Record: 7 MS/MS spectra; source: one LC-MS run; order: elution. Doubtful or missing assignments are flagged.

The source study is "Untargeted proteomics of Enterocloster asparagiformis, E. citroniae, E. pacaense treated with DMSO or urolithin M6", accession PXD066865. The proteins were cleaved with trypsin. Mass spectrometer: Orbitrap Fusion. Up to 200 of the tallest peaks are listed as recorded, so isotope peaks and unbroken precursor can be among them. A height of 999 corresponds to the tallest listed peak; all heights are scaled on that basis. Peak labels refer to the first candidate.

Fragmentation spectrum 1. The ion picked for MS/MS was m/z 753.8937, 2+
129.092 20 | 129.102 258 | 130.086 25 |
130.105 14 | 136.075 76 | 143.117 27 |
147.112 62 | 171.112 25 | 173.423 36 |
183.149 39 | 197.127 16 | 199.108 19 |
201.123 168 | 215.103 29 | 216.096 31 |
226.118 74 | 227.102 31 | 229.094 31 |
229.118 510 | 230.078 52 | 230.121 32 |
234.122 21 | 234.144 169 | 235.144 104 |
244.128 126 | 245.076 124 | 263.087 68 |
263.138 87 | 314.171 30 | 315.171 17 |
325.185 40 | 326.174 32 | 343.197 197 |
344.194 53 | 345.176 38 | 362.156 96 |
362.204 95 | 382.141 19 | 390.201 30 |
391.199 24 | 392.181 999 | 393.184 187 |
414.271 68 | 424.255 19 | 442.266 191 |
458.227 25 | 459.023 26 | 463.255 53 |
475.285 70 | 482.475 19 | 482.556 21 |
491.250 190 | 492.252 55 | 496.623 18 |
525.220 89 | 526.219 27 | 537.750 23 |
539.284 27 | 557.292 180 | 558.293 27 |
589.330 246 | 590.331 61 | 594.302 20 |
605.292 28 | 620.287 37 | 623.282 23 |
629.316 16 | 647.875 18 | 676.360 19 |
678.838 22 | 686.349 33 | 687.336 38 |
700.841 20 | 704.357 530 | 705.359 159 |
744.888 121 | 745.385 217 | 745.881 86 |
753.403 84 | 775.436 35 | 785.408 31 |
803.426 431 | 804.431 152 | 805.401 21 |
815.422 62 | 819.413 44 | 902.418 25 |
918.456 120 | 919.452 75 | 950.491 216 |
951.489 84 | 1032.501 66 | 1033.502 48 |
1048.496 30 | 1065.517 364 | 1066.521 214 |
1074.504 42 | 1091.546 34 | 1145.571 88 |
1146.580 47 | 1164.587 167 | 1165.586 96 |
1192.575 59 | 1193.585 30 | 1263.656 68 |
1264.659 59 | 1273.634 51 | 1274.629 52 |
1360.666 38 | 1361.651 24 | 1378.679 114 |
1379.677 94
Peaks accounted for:
y_1: 147.112
y_2: 234.144
y_3: 362.204
y_4: 475.285
y_5: 589.330
y_8: 950.491
y_9: 1065.517
y_10: 1164.587
y_11: 1263.656
y_12: 1378.679
b_2: 244.128
b_3: 343.197
b_4: 442.266
b_5: 557.292
b_6: 704.357
b_7: 803.426
b_8: 918.456
b_9: 1032.501
b_10: 1145.571
b_11: 1273.634
b_12: 1360.666
y_1-H2O: 129.102
y_1-NH3: 130.086
y_3-H2O: 344.194
y_3-NH3: 345.176
y_9-NH3: 1048.496
y_12-NH3: 1361.651
b_2-H2O: 226.118
b_2-NH3: 227.102
b_3-H2O: 325.185
b_3-NH3: 326.174
b_4-H2O: 424.255
b_5-H2O: 539.284
b_6-H2O: 686.349
b_6-NH3: 687.336
b_7-H2O: 785.408
a_4: 414.271
a_6: 676.360
a_7: 775.436
precursor-H2O++: 744.888
precursor-NH3++: 745.385
internal DV: 215.103
internal QS: 216.096
internal N(+0.98)N: 230.078
internal DVV: 314.171
y_1-H2O isotope: 130.105
b_5 isotope: 558.293
y_5 isotope: 590.331
b_6 isotope: 705.359
precursor-NH3++ isotope: 745.881
b_7 isotope: 804.431
b_8 isotope: 919.452
y_8 isotope: 951.489
b_9 isotope: 1033.502
y_9 isotope: 1066.521
b_10 isotope: 1146.580
y_10 isotope: 1165.586
y_11 isotope: 1264.659
b_11 isotope: 1274.629
y_12 isotope: 1379.677
Rank 1: KDVVDFVN(+0.98)NIQSK
ID confidence: very high
Mods: deamidation on N8
Error: +0.2 ppm
Backbone bonds with an ion: 12 of 12
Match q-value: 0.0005

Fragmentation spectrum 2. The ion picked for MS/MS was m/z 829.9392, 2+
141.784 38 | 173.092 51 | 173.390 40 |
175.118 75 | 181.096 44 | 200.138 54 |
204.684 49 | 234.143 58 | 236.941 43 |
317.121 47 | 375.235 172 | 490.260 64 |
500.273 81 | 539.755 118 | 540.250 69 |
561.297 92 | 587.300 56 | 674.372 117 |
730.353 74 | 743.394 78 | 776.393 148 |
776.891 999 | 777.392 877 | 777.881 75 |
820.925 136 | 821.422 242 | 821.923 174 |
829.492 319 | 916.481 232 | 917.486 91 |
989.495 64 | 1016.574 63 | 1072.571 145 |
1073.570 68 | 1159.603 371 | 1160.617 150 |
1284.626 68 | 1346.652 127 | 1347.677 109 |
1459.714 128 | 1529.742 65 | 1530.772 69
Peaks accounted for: none made
Rank 1: unknown

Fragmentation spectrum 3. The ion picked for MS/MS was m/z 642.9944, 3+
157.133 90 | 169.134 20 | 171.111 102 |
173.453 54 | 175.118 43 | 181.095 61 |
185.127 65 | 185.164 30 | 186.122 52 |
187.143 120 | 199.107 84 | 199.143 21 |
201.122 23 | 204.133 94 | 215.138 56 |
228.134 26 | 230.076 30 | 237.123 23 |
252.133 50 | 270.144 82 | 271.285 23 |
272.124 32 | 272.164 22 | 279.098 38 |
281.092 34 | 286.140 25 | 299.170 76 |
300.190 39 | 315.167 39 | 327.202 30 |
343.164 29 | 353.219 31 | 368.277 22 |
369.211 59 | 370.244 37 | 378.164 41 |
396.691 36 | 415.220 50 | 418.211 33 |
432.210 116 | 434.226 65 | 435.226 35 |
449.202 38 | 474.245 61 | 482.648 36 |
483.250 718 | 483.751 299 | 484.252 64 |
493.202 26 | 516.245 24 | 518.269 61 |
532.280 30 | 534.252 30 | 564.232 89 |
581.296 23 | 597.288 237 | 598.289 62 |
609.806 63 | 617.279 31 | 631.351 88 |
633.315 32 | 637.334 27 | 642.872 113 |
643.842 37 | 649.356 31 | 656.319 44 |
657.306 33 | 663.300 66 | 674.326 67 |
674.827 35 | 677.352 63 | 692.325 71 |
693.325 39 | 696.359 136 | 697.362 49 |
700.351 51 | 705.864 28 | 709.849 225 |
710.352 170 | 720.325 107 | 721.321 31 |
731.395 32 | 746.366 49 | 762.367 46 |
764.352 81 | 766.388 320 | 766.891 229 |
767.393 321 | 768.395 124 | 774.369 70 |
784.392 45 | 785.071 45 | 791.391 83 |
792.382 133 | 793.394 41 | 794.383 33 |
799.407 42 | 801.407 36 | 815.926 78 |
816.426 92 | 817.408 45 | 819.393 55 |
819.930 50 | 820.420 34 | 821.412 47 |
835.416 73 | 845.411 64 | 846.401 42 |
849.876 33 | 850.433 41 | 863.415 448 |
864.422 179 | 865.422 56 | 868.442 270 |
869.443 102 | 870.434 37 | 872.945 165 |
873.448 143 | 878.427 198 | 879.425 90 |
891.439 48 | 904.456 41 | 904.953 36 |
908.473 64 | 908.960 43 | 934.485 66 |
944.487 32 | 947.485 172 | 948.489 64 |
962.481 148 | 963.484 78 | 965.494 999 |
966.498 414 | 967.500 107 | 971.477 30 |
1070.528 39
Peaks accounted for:
y_2: 204.133
y_4: 434.226
y_5: 597.288
y_6: 696.359
y_7: 767.393
y_8: 868.442
y_9: 965.494
y_9++: 483.250
b_2: 300.190
b_3: 415.220
b_5: 677.352
b_6: 792.382
b_6++: 396.691
b_7: 863.415
b_7++: 432.210
b_8: 962.481
y_2-H2O: 186.122
y_3-H2O: 315.167
y_8-H2O: 850.433
y_9-H2O: 947.485
y_9-H2O++: 474.245
b_3-H2O++: 199.107
b_6-H2O: 774.369
b_7-H2O: 845.411
b_7-NH3: 846.401
b_8-H2O: 944.487
a_5: 649.356
a_7: 835.416
a_8: 934.485
internal AV: 171.111
internal PTA-H2O: 252.133
internal PTA: 270.144
internal DY: 279.098
internal VDA: 286.140
internal AVPT: 369.211
internal DYV: 378.164
internal TAVY: 435.226
internal YVDA: 449.202
internal PTAVY: 532.280
y_9++ isotope: 483.751
y_9++ 2nd isotope: 484.252
y_5 isotope: 598.289
y_6 isotope: 697.362
y_7 isotope: 768.395
b_7 isotope: 864.422
b_7 2nd isotope: 865.422
y_8 isotope: 869.443
y_9-H2O isotope: 948.489
b_8 isotope: 963.484
y_9 isotope: 966.498
y_9 2nd isotope: 967.500
Rank 1: IK(+58.01)DYVDAVPTAVYTEGK
ID confidence: moderate

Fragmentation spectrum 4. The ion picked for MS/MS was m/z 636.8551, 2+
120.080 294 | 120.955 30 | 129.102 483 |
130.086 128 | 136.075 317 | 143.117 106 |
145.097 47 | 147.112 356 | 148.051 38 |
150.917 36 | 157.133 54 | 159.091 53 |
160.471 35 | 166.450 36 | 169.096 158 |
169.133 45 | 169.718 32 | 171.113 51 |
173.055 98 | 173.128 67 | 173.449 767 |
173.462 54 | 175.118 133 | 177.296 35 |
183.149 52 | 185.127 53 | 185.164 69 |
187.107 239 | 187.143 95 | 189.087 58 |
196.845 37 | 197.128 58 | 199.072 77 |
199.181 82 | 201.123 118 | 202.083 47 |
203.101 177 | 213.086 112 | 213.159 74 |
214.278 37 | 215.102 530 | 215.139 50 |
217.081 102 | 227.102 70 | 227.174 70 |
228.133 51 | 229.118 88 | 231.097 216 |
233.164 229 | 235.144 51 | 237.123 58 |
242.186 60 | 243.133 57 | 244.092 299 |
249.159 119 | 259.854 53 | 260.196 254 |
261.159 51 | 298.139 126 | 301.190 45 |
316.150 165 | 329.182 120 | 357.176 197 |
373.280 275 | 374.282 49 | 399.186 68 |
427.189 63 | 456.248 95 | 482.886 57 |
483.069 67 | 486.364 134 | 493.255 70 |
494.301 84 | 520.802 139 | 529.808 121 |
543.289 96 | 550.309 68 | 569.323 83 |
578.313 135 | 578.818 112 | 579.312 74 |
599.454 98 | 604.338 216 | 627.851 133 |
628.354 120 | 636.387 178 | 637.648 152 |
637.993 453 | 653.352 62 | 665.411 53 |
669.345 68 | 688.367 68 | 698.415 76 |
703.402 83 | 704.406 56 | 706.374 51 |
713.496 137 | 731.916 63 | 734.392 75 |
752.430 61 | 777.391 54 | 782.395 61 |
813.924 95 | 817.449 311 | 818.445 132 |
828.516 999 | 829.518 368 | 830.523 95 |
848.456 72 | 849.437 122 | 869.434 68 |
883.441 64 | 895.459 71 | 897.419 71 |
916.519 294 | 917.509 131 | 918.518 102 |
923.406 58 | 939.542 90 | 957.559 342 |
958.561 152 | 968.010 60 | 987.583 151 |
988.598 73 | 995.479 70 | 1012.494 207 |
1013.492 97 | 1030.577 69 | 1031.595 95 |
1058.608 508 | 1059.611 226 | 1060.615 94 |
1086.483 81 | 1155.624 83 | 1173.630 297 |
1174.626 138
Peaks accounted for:
y_1: 147.112
y_2: 260.196
y_3: 373.280
y_4: 486.364
y_5: 599.454
y_6: 713.496
y_7: 828.516
y_8: 957.559
y_9: 1058.608
y_9++: 529.808
y_10: 1173.630
b_2: 215.102
b_3: 316.150
y_1-H2O: 129.102
y_1-NH3: 130.086
y_2-H2O: 242.186
y_8-H2O: 939.542
y_9-H2O++: 520.802
y_10-H2O: 1155.624
y_10-H2O++: 578.313
b_3-H2O: 298.139
a_2: 187.107
precursor-H2O++: 627.851
internal N(+0.98)NLL: 456.248
y_3 isotope: 374.282
y_10-H2O++ isotope: 578.818
precursor-H2O++ isotope: 628.354
y_7 isotope: 829.518
y_7 2nd isotope: 830.523
y_8 isotope: 958.561
y_9 isotope: 1059.611
y_9 2nd isotope: 1060.615
y_10 isotope: 1174.626
Rank 1: VDTEN(+0.98)NLLLIK
ID confidence: high
Runners-up: VDTENN(+0.98)LLLIK (very low)
Mods: deamidation on N5
Error: -1.3 ppm
Backbone bonds with an ion: 10 of 10
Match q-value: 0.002

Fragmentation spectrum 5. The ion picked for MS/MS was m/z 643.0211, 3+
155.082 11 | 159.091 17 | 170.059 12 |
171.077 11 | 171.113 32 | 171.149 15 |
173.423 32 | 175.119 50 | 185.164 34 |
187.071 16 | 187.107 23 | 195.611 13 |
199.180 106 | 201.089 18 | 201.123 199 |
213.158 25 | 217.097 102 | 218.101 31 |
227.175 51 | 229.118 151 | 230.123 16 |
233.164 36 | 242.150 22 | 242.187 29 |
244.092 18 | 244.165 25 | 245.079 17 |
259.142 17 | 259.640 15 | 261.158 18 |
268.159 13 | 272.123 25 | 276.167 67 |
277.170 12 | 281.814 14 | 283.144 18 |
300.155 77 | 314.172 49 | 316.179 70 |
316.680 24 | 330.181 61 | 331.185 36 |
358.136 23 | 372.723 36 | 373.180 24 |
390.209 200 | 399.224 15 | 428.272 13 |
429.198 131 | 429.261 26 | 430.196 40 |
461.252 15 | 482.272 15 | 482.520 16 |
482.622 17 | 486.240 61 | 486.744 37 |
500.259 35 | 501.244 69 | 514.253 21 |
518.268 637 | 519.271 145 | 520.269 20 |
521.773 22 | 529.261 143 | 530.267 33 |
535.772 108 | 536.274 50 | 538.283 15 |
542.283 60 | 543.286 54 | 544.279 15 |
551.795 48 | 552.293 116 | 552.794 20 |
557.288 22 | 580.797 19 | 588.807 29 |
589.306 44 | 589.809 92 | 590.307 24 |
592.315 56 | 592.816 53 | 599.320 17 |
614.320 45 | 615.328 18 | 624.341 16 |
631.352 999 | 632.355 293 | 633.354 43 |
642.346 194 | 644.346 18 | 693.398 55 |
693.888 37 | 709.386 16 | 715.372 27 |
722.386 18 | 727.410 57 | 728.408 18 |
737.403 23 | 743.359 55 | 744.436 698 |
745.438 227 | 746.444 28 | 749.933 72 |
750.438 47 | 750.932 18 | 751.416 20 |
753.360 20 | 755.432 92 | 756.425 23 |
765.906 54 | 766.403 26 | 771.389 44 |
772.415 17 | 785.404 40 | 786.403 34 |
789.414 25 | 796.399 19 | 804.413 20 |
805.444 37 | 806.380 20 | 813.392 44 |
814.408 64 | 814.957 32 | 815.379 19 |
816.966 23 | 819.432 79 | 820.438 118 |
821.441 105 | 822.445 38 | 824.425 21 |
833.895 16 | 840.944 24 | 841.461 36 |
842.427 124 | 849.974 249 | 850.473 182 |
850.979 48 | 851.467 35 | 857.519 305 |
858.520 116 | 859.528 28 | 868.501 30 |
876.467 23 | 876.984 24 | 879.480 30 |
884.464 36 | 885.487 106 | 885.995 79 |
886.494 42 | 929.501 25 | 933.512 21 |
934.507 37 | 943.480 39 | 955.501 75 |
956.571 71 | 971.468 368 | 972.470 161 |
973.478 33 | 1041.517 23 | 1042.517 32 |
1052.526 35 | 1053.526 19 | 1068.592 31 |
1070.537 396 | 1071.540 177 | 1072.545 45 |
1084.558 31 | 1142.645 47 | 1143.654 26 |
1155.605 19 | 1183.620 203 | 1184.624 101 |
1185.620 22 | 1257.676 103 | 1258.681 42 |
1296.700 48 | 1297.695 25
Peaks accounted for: none made
Rank 1: unknown

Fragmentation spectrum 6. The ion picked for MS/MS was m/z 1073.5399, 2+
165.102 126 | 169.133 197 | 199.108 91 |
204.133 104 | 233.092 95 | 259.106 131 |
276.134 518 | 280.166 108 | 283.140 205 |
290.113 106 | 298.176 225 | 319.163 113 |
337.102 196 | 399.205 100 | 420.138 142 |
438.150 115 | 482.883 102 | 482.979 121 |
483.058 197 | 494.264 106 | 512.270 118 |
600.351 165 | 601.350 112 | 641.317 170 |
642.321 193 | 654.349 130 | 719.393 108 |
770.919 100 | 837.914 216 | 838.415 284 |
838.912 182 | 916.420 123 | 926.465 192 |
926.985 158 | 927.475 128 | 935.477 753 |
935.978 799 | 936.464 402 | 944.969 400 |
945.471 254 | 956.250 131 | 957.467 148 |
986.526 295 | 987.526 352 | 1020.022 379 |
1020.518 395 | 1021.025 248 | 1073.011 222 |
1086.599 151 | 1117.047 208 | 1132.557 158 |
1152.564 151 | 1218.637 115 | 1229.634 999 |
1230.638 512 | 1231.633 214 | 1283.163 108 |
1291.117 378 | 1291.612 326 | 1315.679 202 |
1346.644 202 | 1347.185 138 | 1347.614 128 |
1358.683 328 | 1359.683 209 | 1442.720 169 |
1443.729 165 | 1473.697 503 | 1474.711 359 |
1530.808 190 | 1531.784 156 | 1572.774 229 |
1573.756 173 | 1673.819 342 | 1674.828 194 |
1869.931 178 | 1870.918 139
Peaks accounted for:
y_11: 1229.634
y_12: 1358.683
y_13: 1473.697
y_14: 1572.774
y_15: 1673.819
y_17: 1869.931
y_17++: 935.477
b_2: 276.134
y_17-H2O++: 926.465
b_2-NH3: 259.106
internal PVT-H2O: 280.166
internal PVT: 298.176
internal PVTVD: 512.270
internal PVTVDE: 641.317
internal PVTVDE isotope: 642.321
y_17++ isotope: 935.978
y_11 isotope: 1230.638
y_11 2nd isotope: 1231.633
y_12 isotope: 1359.683
y_13 isotope: 1474.711
y_15 isotope: 1674.828
Rank 1: FQPVTVDEPTEDESVAILR at M+1
ID confidence: high
Mods: none
Backbone bonds with an ion: 6 of 18
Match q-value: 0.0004

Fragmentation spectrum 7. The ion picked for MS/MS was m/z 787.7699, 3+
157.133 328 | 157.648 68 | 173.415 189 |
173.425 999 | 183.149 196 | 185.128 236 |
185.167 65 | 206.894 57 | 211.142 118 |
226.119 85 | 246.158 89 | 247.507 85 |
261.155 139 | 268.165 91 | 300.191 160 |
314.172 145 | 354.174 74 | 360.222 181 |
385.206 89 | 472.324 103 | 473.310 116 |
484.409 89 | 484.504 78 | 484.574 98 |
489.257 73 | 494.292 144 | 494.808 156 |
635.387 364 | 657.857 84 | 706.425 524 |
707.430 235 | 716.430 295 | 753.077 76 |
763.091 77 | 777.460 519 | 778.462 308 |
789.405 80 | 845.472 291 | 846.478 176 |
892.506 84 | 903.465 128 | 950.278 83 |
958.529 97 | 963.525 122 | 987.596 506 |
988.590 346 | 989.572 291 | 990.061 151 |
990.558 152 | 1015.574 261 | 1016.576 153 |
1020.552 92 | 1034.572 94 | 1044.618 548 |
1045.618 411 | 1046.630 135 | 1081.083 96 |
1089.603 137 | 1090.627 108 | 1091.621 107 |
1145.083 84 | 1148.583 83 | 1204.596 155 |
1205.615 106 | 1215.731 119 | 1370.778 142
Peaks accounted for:
y_2: 246.158
y_4: 472.324
y_5: 635.387
y_6: 706.425
y_7: 777.460
y_9: 987.596
y_10: 1044.618
b_2: 300.191
b_7: 903.465
b_10: 1204.596
internal LGP: 268.165
internal PQQ: 354.174
y_6 isotope: 707.430
y_7 isotope: 778.462
y_10 isotope: 1045.618
Rank 1: IK(+58.01)PQQYSPFGLGPLAAYILAR
ID confidence: moderate